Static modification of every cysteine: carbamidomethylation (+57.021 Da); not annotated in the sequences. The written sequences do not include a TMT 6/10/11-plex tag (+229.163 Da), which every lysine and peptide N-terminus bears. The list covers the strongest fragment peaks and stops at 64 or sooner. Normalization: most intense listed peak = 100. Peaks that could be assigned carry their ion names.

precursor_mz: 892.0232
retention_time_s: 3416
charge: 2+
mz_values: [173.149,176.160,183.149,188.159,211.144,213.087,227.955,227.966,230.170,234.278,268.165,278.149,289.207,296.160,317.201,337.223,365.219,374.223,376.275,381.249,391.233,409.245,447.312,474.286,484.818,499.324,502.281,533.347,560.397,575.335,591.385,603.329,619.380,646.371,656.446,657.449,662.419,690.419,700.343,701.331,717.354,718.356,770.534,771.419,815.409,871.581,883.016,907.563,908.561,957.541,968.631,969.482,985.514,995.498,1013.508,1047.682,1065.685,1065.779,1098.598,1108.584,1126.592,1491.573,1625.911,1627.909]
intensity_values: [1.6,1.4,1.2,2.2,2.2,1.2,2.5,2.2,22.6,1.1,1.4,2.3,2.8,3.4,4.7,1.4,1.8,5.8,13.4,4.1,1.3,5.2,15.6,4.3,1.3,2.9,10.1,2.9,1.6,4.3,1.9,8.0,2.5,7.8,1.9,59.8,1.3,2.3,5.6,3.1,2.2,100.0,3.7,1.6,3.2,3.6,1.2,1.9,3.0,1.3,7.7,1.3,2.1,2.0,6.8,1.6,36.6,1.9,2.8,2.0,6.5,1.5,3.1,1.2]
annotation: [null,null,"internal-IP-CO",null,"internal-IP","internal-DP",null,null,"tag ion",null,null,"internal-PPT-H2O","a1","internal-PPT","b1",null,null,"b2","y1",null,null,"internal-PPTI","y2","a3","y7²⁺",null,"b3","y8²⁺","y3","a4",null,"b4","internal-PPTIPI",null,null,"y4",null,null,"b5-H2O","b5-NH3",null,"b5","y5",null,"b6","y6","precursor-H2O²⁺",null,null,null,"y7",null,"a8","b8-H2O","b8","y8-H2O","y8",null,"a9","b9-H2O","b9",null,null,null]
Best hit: SGQTDPPTIPIAK
Confidence: near certain
Runners-up: n/a
Mods: only the fixed ones; Elemental formula: C74[13C]8H137N17[15N]2O24; Error: +1.4 ppm; Matched intensity: 86%; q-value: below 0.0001; Source protein: Methionine aminopeptidase 2 (und, O61540); Protein's organism: Drosophila melanogaster; Observed mass: 1782.032 Da; Order not fixed by the main ion series: none

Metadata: The specimen is from Drosophila melanogaster. Experimental condition: material: embryos; time: 18-24 h after egg laying; extract: anti-HA immunoprecipitation; mixed conditions: BRWD3-HA IP and Oregon-R control IP, 3 replicates each. Proteolysis: trypsin. Tandem mass spectra were obtained on Orbitrap Fusion by means of HCD fragmentation.